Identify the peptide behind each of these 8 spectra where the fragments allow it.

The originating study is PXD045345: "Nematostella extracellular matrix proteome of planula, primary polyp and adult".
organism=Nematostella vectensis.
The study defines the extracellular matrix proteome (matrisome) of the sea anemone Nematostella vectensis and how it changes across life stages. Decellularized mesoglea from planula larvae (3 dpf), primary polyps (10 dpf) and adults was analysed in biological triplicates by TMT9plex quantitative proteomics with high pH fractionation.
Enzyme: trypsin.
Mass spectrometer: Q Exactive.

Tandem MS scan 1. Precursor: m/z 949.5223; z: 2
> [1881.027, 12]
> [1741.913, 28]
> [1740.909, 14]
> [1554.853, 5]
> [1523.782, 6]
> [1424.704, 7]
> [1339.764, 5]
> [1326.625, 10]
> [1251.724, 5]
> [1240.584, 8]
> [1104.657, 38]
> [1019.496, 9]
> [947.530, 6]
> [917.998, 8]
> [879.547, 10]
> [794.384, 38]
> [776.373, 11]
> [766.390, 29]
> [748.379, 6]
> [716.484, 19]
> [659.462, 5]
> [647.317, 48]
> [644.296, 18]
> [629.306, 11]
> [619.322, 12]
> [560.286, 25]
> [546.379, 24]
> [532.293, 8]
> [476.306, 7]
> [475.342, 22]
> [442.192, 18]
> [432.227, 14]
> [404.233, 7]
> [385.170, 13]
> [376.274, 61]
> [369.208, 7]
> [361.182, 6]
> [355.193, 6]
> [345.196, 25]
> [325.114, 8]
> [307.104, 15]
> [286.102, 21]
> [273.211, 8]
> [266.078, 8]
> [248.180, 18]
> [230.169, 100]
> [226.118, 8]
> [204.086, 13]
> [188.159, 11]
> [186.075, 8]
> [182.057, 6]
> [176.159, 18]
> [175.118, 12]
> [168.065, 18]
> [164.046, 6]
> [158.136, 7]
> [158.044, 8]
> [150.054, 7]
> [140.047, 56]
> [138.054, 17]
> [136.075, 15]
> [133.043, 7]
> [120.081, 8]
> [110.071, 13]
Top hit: [TMT6plex]-DSQSFPGAYGLAVK[TMT6plex]
P(correct): 99%
Protein match: SH2 domain-containing protein (NEMVEDRAFT_v1g91231, A7RRM1)
Assignments: 120.081 (imm F) | 136.075 (imm Y) | 226.118 (internal-PGA) | 230.169 (whole tag) | 345.196 (b1+) | 376.274 (y1+) | 404.233 (a2+) | 432.227 (b2+) | 475.342 (y2+) | 532.293 (a3+) | 546.379 (y3+) | 560.286 (b3+) | 619.322 (a4+) | 629.306 (b4-H2O+) | 647.317 (b4+) | 659.462 (y4+) | 716.484 (y5+) | 766.390 (a5+) | 776.373 (b5-H2O+) | 794.384 (b5+) | 879.547 (y6+) | 1019.496 (b8+) | 1104.657 (y9+) | 1251.724 (y10+)

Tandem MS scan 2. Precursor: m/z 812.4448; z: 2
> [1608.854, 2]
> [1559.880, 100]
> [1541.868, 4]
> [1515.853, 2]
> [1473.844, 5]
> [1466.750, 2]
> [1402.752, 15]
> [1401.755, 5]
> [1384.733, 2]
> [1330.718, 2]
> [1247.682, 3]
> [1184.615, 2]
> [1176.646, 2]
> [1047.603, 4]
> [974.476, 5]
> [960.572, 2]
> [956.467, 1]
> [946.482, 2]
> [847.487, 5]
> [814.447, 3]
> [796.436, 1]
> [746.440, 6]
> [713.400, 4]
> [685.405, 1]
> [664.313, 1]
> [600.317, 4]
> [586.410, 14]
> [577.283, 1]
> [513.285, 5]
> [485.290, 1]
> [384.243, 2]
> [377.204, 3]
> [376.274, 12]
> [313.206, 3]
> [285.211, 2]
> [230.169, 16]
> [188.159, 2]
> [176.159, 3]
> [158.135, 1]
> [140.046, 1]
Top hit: [TMT6plex]-M[Oxidation]AESLTC[Carbamidomethyl]PLK[TMT6plex]
P(correct): 99%
Assignments: 230.169 (whole tag) | 376.274 (y1+) | 377.204 (b1+) | 384.243 (b2-CH4SO+) | 513.285 (b3-CH4SO+) | 577.283 (b3+) | 586.410 (y3+) | 600.317 (b4-CH4SO+) | 664.313 (b4+) | 713.400 (b5-CH4SO+) | 746.440 (y4+) | 814.447 (b6-CH4SO+) | 847.487 (y5+) | 960.572 (y6+) | 974.476 (b7-CH4SO+) | 1047.603 (y7+) | 1176.646 (y8+) | 1184.615 (b9-CH4SO+) | 1247.682 (y9+)

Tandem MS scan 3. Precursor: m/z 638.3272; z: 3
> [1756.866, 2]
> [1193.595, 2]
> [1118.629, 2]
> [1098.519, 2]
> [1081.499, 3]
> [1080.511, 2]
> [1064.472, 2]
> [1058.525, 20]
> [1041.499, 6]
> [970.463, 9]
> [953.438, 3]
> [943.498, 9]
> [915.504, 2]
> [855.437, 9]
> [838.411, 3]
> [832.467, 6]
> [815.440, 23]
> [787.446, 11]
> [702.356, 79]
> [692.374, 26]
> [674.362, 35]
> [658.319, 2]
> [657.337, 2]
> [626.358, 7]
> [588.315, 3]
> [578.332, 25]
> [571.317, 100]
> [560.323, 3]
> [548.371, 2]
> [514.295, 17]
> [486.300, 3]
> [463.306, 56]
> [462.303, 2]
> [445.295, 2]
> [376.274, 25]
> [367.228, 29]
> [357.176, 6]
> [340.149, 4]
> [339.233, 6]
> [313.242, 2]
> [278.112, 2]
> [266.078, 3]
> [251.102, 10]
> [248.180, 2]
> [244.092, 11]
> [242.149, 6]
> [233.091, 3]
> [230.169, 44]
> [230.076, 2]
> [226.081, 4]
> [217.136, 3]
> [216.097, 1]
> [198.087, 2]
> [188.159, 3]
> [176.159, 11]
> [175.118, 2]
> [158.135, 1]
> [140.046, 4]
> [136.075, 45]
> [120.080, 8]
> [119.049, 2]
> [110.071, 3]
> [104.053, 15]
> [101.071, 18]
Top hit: [TMT6plex]-HFGMLQDYNDSK[TMT6plex]
P(correct): 99%
Protein match: Hsp90 chaperone protein kinase-targeting subunit (NEMVEDRAFT_v1g208718, A7S970)
Assignments: 101.071 (imm Q) | 104.053 (imm M) | 110.071 (imm H) | 120.080 (imm F) | 136.075 (imm Y) | 216.097 (internal-QD-CO) | 230.076 (internal-ND) | 230.169 (whole tag) | 242.149 (internal-LQ) | 244.092 (internal-QD) | 278.112 (internal-YN) | 339.233 (a1+) | 357.176 (internal-LQD) | 367.228 (b1+) | 376.274 (y1+) | 445.295 (y2-H2O+) | 463.306 (y2+) | 486.300 (a2+) | 514.295 (b2+) | 560.323 (y3-H2O+) | 571.317 (b3+) | 578.332 (y3+) | 674.362 (y4-H2O+) | 692.374 (y4+) | 702.356 (b4+) | 787.446 (a5+) | 815.440 (b5+) | 838.411 (y5-NH3+) | 855.437 (y5+) | 915.504 (a6+) | 943.498 (b6+) | 953.438 (y6-NH3+) | 970.463 (y6+) | 1041.499 (b7-NH3+) | 1058.525 (b7+) | 1080.511 (y7-H2O+) | 1081.499 (y7-NH3+) | 1098.519 (y7+) | 1193.595 (y8-H2O+)

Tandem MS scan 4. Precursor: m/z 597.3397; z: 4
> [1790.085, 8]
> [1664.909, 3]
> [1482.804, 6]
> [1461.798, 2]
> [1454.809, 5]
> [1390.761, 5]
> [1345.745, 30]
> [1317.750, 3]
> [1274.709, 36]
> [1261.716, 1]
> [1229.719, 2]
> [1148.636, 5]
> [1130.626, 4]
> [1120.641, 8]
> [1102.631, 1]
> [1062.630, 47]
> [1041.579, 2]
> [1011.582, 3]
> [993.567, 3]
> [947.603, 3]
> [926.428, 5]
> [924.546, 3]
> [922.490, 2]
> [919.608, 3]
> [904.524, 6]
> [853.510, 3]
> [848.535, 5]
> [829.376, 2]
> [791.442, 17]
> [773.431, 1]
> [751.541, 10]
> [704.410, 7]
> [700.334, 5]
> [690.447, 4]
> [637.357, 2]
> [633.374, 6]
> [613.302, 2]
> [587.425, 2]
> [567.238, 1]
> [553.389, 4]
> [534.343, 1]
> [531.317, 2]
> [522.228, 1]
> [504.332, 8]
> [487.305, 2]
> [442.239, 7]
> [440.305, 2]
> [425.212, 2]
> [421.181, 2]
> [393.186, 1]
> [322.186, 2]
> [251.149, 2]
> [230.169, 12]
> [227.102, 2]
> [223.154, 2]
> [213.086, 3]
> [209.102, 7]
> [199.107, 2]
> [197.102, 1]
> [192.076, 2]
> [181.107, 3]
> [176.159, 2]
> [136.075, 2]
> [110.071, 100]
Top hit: [TMT6plex]-K[TMT6plex]FNVDPDAHLSAEQK[TMT6plex]
P(correct): 99%
Protein match: Failed axon connections homolog (NEMVEDRAFT_v1g98829, A7RZI7)
Assignments: 110.071 (imm H) | 181.107 (internal-AH-CO) | 209.102 (internal-AH) | 213.086 (internal-DP) | 223.154 (internal-HL-CO) | 230.169 (whole tag) | 251.149 (internal-HL) | 322.186 (internal-AHL) | 421.181 (internal-PDAH) | 442.239 (y10+++) | 487.305 (y2-NH3+) | 504.332 (y2+) | 587.425 (b1+) | 633.374 (y3+) | 704.410 (y4+) | 773.431 (y5-H2O+) | 791.442 (y5+) | 848.535 (b3+) | 904.524 (y6+) | 919.608 (a4+) | 947.603 (b4+) | 1041.579 (y7+) | 1062.630 (b5+) | 1274.709 (b7+) | 1317.750 (a8+) | 1345.745 (b8+) | 1454.809 (a9+) | 1482.804 (b9+) | 1664.909 (b11-H2O+)

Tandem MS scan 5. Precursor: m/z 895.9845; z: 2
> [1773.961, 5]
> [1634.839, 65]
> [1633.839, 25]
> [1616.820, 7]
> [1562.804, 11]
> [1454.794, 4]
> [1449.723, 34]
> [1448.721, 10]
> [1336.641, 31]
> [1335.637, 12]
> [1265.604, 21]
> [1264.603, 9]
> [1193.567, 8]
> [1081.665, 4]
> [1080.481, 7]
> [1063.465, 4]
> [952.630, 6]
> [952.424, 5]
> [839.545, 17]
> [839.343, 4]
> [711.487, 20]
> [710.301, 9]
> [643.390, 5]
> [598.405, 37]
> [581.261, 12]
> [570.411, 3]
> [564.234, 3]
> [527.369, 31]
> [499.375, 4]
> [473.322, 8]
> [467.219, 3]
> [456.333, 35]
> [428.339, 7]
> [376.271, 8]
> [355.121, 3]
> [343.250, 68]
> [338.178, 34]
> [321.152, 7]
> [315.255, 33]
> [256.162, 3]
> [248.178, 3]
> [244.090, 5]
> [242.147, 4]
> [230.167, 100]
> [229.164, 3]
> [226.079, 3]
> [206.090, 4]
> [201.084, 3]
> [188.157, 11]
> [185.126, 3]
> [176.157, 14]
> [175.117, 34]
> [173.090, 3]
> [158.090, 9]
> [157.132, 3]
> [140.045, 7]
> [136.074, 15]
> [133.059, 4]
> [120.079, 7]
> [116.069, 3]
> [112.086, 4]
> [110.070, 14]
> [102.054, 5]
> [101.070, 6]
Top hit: [TMT6plex]-LLAAIQLEENEYR
P(correct): 90%
Protein match: Myosin motor domain-containing protein (NEMVEDRAFT_v1g60683, A7RUF8)
Assignments: 101.070 (imm Q) | 102.054 (imm E) | 112.086 (imm R-NH3) | 136.074 (imm Y) | 157.132 (internal-LA-CO) | 158.090 (y1-NH3+) | 175.117 (y1+) | 185.126 (internal-LA) | 226.079 (internal-EN-H2O) | 230.167 (whole tag) | 242.147 (internal-IQ) | 244.090 (internal-EN) | 256.162 (internal-LAA) | 315.255 (a1+) | 321.152 (y2-NH3+) | 338.178 (y2+) | 343.250 (b1+) | 428.339 (a2+) | 456.333 (b2+) | 467.219 (y3+) | 499.375 (a3+) | 527.369 (b3+) | 564.234 (y4-NH3+) | 570.411 (a4+) | 581.261 (y4+) | 598.405 (b4+) | 710.301 (y5+) | 711.487 (b5+) | 839.343 (y6+) | 839.545 (b6+) | 952.424 (y7+) | 952.630 (b7+) | 1063.465 (y8-NH3+) | 1080.481 (y8+) | 1081.665 (b8+) | 1193.567 (y9+) | 1264.603 (y10+) | 1335.637 (y11+) | 1448.721 (y12+)

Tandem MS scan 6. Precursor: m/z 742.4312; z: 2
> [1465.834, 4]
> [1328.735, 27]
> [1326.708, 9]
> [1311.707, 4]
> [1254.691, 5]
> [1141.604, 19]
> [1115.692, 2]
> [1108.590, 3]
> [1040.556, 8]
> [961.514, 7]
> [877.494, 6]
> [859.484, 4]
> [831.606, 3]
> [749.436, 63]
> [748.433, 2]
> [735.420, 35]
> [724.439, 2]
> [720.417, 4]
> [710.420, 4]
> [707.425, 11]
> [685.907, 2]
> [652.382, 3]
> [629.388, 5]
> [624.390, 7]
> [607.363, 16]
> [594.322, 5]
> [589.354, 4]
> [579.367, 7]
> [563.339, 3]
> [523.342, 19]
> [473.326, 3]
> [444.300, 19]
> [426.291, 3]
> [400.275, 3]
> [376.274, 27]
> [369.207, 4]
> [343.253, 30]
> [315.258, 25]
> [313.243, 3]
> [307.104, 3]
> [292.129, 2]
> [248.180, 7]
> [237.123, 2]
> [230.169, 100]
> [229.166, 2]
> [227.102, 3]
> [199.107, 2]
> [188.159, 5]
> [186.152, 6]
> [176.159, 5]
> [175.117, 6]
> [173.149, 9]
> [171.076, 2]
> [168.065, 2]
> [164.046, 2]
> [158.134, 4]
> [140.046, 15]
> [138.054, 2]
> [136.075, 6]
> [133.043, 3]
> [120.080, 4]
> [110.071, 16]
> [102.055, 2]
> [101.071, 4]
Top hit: [TMT6plex]-ITYQPEFK[TMT6plex]
P(correct): 99%
Protein match: Vitellogenin (NEMVEDRAFT_v1g205229, A7S177)
Assignments: 101.071 (imm Q) | 102.055 (imm E) | 120.080 (imm F) | 136.075 (imm Y) | 199.107 (internal-PE-CO) | 227.102 (internal-PE) | 230.169 (whole tag) | 292.129 (internal-YQ) | 315.258 (a1+) | 343.253 (b1+) | 376.274 (y1+) | 426.291 (b2-H2O+) | 444.300 (b2+) | 523.342 (y2+) | 579.367 (a3+) | 589.354 (b3-H2O+) | 607.363 (b3+) | 652.382 (y3+) | 707.425 (a4+) | 735.420 (b4+) | 749.436 (y4+) | 859.484 (y5-H2O+) | 877.494 (y5+) | 961.514 (b6+) | 1040.556 (y6+) | 1108.590 (b7+) | 1141.604 (y7+)

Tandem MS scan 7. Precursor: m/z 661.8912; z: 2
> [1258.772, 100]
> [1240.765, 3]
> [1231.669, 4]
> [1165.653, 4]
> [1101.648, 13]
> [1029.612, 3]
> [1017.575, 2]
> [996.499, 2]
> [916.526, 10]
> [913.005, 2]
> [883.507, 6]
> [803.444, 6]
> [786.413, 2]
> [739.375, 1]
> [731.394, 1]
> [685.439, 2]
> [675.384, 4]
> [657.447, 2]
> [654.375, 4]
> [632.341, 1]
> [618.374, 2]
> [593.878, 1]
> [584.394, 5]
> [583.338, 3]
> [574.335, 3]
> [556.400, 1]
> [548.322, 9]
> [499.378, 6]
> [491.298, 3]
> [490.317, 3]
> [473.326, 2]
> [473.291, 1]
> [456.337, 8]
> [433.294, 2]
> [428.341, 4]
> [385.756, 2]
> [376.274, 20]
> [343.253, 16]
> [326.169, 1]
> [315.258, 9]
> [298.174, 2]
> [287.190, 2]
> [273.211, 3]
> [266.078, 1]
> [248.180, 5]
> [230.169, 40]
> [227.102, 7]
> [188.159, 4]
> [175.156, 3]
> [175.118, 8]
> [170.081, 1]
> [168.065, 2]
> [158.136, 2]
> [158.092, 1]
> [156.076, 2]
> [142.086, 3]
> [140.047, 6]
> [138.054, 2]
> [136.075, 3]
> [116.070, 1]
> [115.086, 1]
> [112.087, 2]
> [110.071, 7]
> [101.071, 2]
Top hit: [TMT6plex]-LLQTM[Oxidation]DK[TMT6plex]
P(correct): 75%
Other contenders: [TMT6plex]-IIQTM[Oxidation]DK[TMT6plex] 25%
These differ only by I and L, which have the same mass.
Assignments (top candidate): 101.071 (imm Q) | 230.169 (whole tag) | 315.258 (a1+) | 343.253 (b1+) | 376.274 (y1+) | 428.341 (a2+) | 456.337 (b2+) | 473.291 (y2-H2O+) | 491.298 (y2+) | 556.400 (a3+) | 574.335 (y3-CH4SO+) | 584.394 (b3+) | 657.447 (a4+) | 675.384 (y4-CH4SO+) | 685.439 (b4+) | 803.444 (y5-CH4SO+) | 883.507 (b6-CH4SO+) | 916.526 (y6-CH4SO+)

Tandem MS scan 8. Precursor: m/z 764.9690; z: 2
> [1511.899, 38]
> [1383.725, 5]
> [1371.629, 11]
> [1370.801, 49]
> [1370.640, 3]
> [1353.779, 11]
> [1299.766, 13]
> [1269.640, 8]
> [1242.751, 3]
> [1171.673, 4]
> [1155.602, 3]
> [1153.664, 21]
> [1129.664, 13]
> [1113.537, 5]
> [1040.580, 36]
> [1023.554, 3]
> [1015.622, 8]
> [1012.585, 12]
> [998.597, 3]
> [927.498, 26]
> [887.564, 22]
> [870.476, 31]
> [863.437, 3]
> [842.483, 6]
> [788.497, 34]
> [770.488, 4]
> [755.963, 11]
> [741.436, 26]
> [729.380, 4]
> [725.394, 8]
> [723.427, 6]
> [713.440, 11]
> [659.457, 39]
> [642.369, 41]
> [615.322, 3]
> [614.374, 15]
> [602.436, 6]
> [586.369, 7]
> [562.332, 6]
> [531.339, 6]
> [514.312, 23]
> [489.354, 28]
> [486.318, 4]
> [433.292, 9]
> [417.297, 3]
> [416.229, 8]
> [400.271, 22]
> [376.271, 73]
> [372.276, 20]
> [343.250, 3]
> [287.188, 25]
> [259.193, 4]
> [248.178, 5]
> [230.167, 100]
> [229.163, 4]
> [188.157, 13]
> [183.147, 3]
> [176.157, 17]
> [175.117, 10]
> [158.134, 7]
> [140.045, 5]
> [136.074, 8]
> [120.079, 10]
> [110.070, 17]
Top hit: [TMT6plex]-GLNQVEGLIK[TMT6plex]
P(correct): 99%
Protein match: Mitochondrial creatine kinase (NEMVEDRAFT_v1g88035, A7RNR3)
Assignments: 230.167 (whole tag) | 259.193 (a1+) | 287.188 (b1+) | 372.276 (a2+) | 376.271 (y1+) | 400.271 (b2+) | 486.318 (a3+) | 489.354 (y2+) | 514.312 (b3+) | 602.436 (y3+) | 614.374 (a4+) | 642.369 (b4+) | 659.457 (y4+) | 713.440 (a5+) | 723.427 (b5-H2O+) | 741.436 (b5+) | 755.963 (precursor-H2O++) | 770.488 (y5-H2O+) | 788.497 (y5+) | 842.483 (a6+) | 870.476 (b6+) | 887.564 (y6+) | 927.498 (b7+) | 998.597 (y7-NH3+) | 1012.585 (a8+) | 1015.622 (y7+) | 1023.554 (b8-NH3+) | 1040.580 (b8+) | 1129.664 (y8+) | 1153.664 (b9+) | 1242.751 (y9+)